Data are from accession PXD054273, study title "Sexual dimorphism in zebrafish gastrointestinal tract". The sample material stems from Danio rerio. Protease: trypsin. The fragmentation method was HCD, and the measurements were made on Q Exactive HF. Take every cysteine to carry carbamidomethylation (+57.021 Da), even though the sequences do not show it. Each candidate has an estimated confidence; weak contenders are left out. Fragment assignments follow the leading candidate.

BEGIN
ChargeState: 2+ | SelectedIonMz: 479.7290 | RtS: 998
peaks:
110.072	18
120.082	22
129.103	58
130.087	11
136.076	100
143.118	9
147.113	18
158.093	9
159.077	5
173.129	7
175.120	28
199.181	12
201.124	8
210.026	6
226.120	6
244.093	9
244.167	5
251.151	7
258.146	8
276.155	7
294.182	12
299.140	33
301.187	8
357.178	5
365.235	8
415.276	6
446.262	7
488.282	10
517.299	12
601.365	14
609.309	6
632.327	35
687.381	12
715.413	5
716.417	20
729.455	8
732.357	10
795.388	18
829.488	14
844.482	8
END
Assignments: y(1) (147.113) | y(2) (276.155) | y(4) (446.262) | y(5) (517.299) | y(6) (632.327) | y(7) (795.388) | y(1)-H2O (129.103) | y(1)-NH3 (130.087) | y(2)-H2O (258.146) | a(2) (299.140) | int DAG (244.093) | int DAGL (357.178) | immonium Y (136.076)
Best candidate: YYDAGLEK
Reliability: confident, 99%
Calculated mass: 957.4444 Da | Intensity explained: 53% | Bond coverage: 6 of 7 | Source protein: Leukocyte elastase inhibitor (serpinb1l1, F1R9A9) | Precursor neutral mass: 957.443 Da | Order not shown by the fragments: G5-L6